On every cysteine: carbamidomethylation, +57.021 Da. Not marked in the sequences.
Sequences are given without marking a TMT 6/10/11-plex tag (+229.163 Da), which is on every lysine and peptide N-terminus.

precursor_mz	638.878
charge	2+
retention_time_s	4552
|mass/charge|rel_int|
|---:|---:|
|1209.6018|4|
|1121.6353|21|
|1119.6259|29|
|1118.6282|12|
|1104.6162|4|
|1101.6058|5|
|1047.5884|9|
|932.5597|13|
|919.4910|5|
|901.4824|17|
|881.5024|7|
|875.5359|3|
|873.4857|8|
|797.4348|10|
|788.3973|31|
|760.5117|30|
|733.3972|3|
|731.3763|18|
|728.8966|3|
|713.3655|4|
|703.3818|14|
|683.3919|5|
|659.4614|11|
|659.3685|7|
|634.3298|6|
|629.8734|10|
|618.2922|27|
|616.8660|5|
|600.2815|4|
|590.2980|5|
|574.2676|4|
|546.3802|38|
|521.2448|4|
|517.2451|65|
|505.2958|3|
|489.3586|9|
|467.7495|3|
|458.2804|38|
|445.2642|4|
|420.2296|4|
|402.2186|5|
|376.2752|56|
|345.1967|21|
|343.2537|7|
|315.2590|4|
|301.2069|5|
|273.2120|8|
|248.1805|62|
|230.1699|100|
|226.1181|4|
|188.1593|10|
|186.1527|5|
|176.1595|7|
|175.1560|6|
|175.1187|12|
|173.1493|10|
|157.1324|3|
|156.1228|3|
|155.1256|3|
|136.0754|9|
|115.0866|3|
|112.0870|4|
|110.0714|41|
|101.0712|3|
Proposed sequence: DGDTIGIK
Reliability: near certain, 99%
Formula: C50[13C]8H99N11[15N]2O18; Monoisotopic mass: 1275.7440 Da; Bonds covered: 7 of 7; Order taken from the database: none
Fragment assignments:
376.2752,y1
489.3586,y2
546.3802,y3
659.4614,y4
760.5117,y5
875.5359,y6
932.5597,y7
345.1967,b1
402.2186,b2
517.2451,b3
618.2922,b4
731.3763,b5
788.3973,b6
901.4824,b7
600.2815,b4-H2O
713.3655,b5-H2O
590.2980,a4
703.3818,a5
873.4857,a7
629.8734,precursor-H2O++
230.1699,cleaved tag

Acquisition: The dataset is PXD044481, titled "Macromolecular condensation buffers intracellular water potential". The biological material was derived from Mus musculus. Recorded for this sample: material: primary lung fibroblasts; tmt channels: control, hypoosmotic, hyperosmotic, low temperature, high temperature (duplicates) mixed in one run. The digestion used trypsin. Instrument: Q Exactive, HCD.